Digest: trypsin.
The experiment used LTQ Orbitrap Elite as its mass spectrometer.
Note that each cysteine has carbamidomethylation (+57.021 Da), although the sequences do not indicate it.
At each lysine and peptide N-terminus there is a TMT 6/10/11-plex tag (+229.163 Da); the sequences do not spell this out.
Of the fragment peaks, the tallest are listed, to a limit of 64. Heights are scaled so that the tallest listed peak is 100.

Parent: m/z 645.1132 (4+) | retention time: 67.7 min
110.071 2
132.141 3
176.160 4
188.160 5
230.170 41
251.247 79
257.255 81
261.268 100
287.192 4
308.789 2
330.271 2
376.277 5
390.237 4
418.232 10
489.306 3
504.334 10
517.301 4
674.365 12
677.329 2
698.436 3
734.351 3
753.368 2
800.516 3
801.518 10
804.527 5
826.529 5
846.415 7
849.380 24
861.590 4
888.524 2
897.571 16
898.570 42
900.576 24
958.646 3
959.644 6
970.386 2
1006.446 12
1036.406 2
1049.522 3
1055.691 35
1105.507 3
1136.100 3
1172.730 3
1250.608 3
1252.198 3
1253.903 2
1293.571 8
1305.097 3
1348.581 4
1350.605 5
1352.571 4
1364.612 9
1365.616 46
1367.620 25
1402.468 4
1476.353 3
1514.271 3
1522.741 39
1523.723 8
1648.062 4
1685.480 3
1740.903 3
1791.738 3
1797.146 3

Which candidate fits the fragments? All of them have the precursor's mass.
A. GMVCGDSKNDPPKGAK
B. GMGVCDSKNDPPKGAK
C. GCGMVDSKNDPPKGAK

A
How many b and y ions does each candidate match? 12 for A, 10 for B and 9 for C.

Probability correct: 0.99
Ion assignments: y1 (376.277) | y3 (504.334) | y4 (861.590) | y5 (958.646) | y6 (1055.691) | b1 (287.192) | b2 (418.232) | b3 (517.301) | b4 (677.329) | b5 (734.351) | b6 (849.380) | b10 (1522.741) | a2 (390.237) | a3 (489.306) | cleaved tag (230.170)